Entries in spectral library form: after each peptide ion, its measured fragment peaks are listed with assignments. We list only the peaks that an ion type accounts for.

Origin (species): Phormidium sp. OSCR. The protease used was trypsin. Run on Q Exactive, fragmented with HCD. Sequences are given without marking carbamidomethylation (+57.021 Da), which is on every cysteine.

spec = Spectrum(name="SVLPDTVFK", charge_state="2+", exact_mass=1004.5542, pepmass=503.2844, peak_mz=[70.066,72.081,74.061,84.081,86.097,88.040,120.081,129.102,130.086,147.113,159.113,173.128,185.165,187.108,201.123,213.088,213.159,294.181,296.126,300.192,314.135,353.691,393.252,410.233,413.203,494.299,560.274,609.324,706.377,819.461], height=[23,32,3,6,100,3,20,12,2,6,82,5,10,52,4,3,4,8,3,3,6,12,1,1,4,7,4,6,35,8], annotation=["imm(P)","imm(V)","imm(T)","imm(K-NH3)","imm(L/I)","imm(D)","imm(F)","y1-H2O+","y1-NH3+","y1+","a2+","int. TV-CO","int. VL-CO","b2+","int. TV","int. PD","int. VL","y2+","int. PDT-H2O","b3+","int. PDT","y6++","y3+","y7++","int. PDTV","y4+","int. PDTVF","y5+","y6+","y7+"])
How sure: 0.99